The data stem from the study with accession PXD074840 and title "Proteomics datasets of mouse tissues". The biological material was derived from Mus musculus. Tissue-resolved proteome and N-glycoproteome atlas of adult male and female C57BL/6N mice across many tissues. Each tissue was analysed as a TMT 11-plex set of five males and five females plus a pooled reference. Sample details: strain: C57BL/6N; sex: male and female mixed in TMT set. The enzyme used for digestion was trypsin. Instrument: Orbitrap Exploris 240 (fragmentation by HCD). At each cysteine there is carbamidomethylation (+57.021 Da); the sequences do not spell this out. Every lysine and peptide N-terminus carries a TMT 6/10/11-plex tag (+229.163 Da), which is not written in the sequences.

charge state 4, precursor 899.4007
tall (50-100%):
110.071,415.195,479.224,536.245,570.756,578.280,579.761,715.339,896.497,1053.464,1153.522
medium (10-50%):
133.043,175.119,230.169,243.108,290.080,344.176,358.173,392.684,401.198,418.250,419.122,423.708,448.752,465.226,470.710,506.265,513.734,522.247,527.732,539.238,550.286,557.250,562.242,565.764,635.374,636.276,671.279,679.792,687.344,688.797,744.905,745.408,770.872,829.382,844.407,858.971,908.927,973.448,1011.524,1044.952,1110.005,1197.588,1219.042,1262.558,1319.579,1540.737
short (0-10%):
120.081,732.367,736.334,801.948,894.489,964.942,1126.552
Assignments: 110.07 = H immonium; 120.08 = F immonium; 133.04 = C(cam) immonium; 175.12 = y1; 230.17 = cleaved tag; 243.11 = int. NQ; 290.08 = int. CE; 358.17 = b4^2; 415.20 = b5^2; 418.25 = b2; 419.12 = int. CEE; 448.75 = y5^2; 470.71 = b6-17^2; 479.22 = b6^2; 506.27 = y6^2; 527.73 = b7-17^2; 536.25 = b7^2; 539.24 = y4; 550.29 = a3; 570.76 = b8-18^2; 578.28 = b3; 579.76 = b8^2; 636.28 = b9-18^2; 679.79 = b10-18^2; 687.34 = a4; 688.80 = b10^2; 715.34 = b4; 736.33 = b11-18^2; 770.87 = y11^2; 829.38 = b5; 844.41 = y12^2; 896.50 = y5; 908.93 = y13^2; 964.94 = y14-17^2; 973.45 = y14^2; 1011.52 = y6; 1044.95 = y15-17^2; 1053.46 = y15^2; 1110.01 = y16^2; 1126.55 = y7; 1153.52 = y17^2; 1197.59 = y8; 1219.04 = y18^2; 1262.56 = y19^2; 1319.58 = y20^2; 1540.74 = y11
ID: STCHNQNSMSICEEFSQQADDKGCFR
How sure: very high, 99%
Molecular formula: C140[13C]8H230N42[15N]2O52S4
Backbone bonds with an ion: 20 of 25
Protein: Pregnancy zone protein (Pzp, Q61838)
Protein's organism: Mus musculus